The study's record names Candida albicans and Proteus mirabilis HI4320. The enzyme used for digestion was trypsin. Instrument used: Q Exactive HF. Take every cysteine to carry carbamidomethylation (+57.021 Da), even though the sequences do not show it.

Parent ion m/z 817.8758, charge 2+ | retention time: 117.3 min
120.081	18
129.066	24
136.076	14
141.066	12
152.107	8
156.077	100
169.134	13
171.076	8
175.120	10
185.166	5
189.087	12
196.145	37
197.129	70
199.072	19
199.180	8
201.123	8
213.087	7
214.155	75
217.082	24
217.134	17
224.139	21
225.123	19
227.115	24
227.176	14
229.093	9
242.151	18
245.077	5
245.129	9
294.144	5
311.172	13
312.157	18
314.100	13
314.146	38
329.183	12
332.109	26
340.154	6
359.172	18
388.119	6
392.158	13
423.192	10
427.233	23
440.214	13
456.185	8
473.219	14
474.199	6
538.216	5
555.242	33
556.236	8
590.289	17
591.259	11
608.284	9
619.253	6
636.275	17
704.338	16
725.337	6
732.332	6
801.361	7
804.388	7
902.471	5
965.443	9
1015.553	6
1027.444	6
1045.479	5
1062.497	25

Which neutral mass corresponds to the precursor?
It is 1633.737 Da, since (m/z − 1.00728) × 2 gives that value.

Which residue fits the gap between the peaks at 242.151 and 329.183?
They sit 87.032 apart, and that matches serine (S) (residue mass 87.032).

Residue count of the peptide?
14 amino acid residues.

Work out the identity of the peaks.
156.077 → y1 +H
227.115 → y2 +A
314.146 → y3 +S
427.233 → y4 +L
590.289 → y5 +Y
704.338 → y6 +N
965.443 → y8 +FN
1062.497 → y9 +P
242.151 → b2 +QL
329.183 → b3 +S
1045.479 → b9
801.361 → y7-NH3
224.139 → b2-H2O
225.123 → b2-NH3
311.172 → b3-H2O
312.157 → b3-NH3
440.214 → b4-H2O
555.242 → b5-H2O
1027.444 → b9-H2O
214.155 → a2
189.087 → internal SE-CO
199.072 → internal SE-H2O
201.123 → internal LS
213.087 → internal DP
217.082 → internal SE
217.134 → internal PF-CO
229.093 → internal NN
245.077 → internal ED
245.129 → internal PF
314.100 → internal SED-H2O
332.109 → internal SED
359.172 → internal PFN
392.158 → internal NNY
473.219 → internal PFNN
474.199 → internal DPFN
636.275 → internal PFNNY
120.081 → imm(F)
136.076 → imm(Y)

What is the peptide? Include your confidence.
1. QLSEDPFNNYLSAH (confidence 99%)

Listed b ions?
b2, b3 and b9.

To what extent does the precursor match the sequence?
Theoretical m/z 817.8759; mass error -0.1 ppm.

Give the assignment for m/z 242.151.
mz=242.151; ion=b2; description=the first 2 residues (QL), charge 1+

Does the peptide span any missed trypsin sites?
None.